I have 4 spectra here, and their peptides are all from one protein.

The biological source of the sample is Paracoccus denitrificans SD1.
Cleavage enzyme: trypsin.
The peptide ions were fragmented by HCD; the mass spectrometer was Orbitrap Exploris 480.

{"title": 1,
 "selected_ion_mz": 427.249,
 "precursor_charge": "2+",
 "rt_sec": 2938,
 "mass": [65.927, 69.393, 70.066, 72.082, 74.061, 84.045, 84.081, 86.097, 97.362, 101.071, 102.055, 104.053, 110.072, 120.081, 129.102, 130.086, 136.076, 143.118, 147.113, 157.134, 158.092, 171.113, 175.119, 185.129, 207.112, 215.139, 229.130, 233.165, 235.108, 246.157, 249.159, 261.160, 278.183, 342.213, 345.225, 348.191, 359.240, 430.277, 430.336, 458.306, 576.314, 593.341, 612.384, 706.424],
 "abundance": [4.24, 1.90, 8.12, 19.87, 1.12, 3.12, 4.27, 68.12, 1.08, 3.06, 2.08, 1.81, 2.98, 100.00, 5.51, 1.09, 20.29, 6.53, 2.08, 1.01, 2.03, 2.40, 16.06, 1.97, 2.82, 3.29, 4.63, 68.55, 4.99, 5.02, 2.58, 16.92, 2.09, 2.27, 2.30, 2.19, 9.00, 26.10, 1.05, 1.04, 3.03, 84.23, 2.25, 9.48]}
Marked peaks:
| m/z | ion |
|---|---|
| 86.097 | immonium L/I |
| 120.081 | immonium F |
| 136.076 | immonium Y |
| 157.134 | internal-AI-CO |
| 158.092 | y1-NH3+ |
| 175.119 | y1+ |
| 185.129 | internal-AI |
| 207.112 | internal-YA-CO |
| 229.130 | y2-NH3+ |
| 233.165 | a2+ |
| 235.108 | internal-YA |
| 246.157 | y2+ |
| 261.160 | b2+ |
| 342.213 | y3-NH3+ |
| 348.191 | internal-LYA |
| 359.240 | y3+ |
| 430.277 | y4+ |
| 576.314 | y5-NH3+ |
| 593.341 | y5+ |
| 706.424 | y6+ |
Possible identities:
  FLYAIAR - firm

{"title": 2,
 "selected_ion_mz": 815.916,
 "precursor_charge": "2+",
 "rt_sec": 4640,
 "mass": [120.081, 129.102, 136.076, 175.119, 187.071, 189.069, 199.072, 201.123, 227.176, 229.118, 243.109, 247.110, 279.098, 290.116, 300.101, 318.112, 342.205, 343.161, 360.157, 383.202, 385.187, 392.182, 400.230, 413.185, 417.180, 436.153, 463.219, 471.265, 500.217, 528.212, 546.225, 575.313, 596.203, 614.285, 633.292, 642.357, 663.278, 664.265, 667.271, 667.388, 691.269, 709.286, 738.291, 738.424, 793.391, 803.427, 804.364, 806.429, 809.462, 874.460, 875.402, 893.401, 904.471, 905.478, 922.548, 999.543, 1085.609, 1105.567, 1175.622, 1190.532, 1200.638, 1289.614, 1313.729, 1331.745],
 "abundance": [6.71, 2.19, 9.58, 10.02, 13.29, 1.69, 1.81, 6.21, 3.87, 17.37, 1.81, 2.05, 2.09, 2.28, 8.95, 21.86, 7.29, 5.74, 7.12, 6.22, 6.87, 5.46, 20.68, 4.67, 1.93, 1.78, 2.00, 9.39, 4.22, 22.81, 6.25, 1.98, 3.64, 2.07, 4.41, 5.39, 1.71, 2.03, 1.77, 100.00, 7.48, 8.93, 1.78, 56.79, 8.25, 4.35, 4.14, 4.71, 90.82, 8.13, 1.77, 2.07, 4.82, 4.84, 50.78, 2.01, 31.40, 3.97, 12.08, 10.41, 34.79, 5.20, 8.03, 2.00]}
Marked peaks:
| m/z | ion |
|---|---|
| 136.076 | immonium Y |
| 175.119 | y1+ |
| 187.071 | b2+ |
| 189.069 | internal-GM |
| 201.123 | internal-LD-CO |
| 229.118 | internal-LD |
| 279.098 | internal-DY |
| 290.116 | a3+ |
| 300.101 | b3-H2O+ |
| 318.112 | b3+ |
| 360.157 | internal-MLD |
| 383.202 | y3-NH3+ |
| 392.182 | internal-LDY |
| 400.230 | y3+ |
| 413.185 | b4-H2O+ |
| 417.180 | internal-GMLD |
| 463.219 | internal-DYLA |
| 471.265 | y4+ |
| 528.212 | b5-H2O+ |
| 546.225 | b5+ |
| 667.388 | y6+ |
| 691.269 | b6-H2O+ |
| 709.286 | b6+ |
| 738.424 | y7+ |
| 804.364 | b7-H2O+ |
| 809.462 | y8+ |
| 875.402 | b8-H2O+ |
| 893.401 | b8+ |
| 922.548 | y9+ |
| 1085.609 | y10+ |
| 1200.638 | y11+ |
| 1313.729 | y12+ |
Possible identities:
  EGMLDYLAAPVAPQR - firm

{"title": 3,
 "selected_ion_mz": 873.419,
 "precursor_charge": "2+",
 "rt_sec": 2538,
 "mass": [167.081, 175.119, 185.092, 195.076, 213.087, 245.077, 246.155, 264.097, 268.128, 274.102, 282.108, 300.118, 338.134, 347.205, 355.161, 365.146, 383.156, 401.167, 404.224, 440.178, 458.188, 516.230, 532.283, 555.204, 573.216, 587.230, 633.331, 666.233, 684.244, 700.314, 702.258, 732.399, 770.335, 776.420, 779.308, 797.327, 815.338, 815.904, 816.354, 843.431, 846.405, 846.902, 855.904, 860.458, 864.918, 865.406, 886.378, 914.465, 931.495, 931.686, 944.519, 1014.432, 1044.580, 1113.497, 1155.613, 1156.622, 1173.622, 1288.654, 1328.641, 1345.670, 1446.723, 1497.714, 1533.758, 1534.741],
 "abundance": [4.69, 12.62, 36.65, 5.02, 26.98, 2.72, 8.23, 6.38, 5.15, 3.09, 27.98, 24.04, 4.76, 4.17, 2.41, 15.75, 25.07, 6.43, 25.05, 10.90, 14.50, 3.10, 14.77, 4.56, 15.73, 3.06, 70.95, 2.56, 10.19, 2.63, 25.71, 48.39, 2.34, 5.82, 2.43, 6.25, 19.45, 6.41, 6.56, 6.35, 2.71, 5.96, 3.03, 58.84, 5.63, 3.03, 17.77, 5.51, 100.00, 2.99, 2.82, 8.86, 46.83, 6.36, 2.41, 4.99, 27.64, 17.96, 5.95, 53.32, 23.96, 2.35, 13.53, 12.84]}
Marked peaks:
| m/z | ion |
|---|---|
| 175.119 | y1+ |
| 185.092 | a2+ |
| 195.076 | b2-H2O+ |
| 213.087 | b2+ |
| 245.077 | internal-DE |
| 246.155 | y2+ |
| 274.102 | internal-TGD |
| 282.108 | b3-H2O+ |
| 300.118 | b3+ |
| 347.205 | y3+ |
| 383.156 | b4-H2O+ |
| 401.167 | b4+ |
| 404.224 | y4+ |
| 440.178 | b5-H2O+ |
| 458.188 | b5+ |
| 532.283 | y5+ |
| 555.204 | b6-H2O+ |
| 573.216 | b6+ |
| 587.230 | internal-PSTGDE |
| 633.331 | y6+ |
| 684.244 | b7-H2O+ |
| 702.258 | b7+ |
| 732.399 | y7+ |
| 797.327 | b8-H2O+ |
| 815.338 | b8+ |
| 815.904 | y16++ |
| 843.431 | y8-NH3+ |
| 860.458 | y8+ |
| 886.378 | b9+ |
| 914.465 | y9-NH3+ |
| 931.495 | y9+ |
| 1014.432 | b10+ |
| 1044.580 | y10+ |
| 1113.497 | b11+ |
| 1155.613 | y11-H2O+ |
| 1173.622 | y11+ |
| 1288.654 | y12+ |
| 1328.641 | y13-NH3+ |
| 1345.670 | y13+ |
| 1446.723 | y14+ |
| 1533.758 | y15+ |
Possible identities:
  DPSTGDELAQVTQGTAR - firm

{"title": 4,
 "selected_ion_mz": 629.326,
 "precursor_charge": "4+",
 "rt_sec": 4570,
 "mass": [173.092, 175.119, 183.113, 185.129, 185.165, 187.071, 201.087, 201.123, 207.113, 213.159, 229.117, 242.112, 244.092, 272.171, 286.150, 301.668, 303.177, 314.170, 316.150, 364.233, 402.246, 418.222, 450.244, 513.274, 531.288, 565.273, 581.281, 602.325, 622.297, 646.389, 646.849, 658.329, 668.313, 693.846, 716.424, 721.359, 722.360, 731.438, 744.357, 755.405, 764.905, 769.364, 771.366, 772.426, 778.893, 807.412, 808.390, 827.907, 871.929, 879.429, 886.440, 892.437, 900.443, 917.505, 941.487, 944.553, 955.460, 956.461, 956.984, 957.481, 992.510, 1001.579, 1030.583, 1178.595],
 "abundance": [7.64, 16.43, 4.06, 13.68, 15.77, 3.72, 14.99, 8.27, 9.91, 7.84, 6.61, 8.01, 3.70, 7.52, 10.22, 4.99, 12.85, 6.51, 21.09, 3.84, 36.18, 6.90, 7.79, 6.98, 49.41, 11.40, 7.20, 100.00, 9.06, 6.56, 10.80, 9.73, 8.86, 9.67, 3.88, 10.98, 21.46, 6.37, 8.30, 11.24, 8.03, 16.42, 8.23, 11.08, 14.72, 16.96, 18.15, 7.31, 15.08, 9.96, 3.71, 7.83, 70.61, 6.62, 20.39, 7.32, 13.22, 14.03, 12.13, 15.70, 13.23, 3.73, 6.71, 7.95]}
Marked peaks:
| m/z | ion |
|---|---|
| 173.092 | internal-AE-CO |
| 175.119 | y1+ |
| 185.129 | b2+ |
| 187.071 | internal-GE |
| 201.087 | internal-AE |
| 201.123 | internal-EV-CO |
| 229.117 | internal-EV |
| 244.092 | internal-GEG |
| 286.150 | y2-NH3+ |
| 301.668 | y5++ |
| 303.177 | y2+ |
| 314.170 | internal-LAE |
| 402.246 | y3+ |
| 450.244 | b5+ |
| 513.274 | y4-H2O+ |
| 531.288 | y4+ |
| 565.273 | b6+ |
| 602.325 | y5+ |
| 622.297 | b7+ |
| 658.329 | b13++ |
| 693.846 | b14++ |
| 721.359 | b8+ |
| 722.360 | b15++ |
| 755.405 | y7-NH3+ |
| 772.426 | y7+ |
| 778.893 | b16++ |
| 807.412 | b17++ |
| 808.390 | b9+ |
| 871.929 | b18++ |
| 879.429 | b10+ |
| 900.443 | b19++ |
| 956.984 | b20++ |
| 957.481 | b20++ isotope |
| 992.510 | b11+ |
| 1178.595 | b12+ |
Possible identities:
  ALAGHDGVSAIWHAGLGEGLAEVQR - firm

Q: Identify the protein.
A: Aldehyde dehydrogenase (NAD(+)) (Pden_3898, A1B8X0).

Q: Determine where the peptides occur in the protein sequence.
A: DPSTGDELAQVTQGTAR (52-68), FLYAIAR (95-101), EGMLDYLAAPVAPQR (472-486), ALAGHDGVSAIWHAGLGEGLAEVQR (699-723).

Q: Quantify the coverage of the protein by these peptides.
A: covered=64; length=776 residues; coverage=8%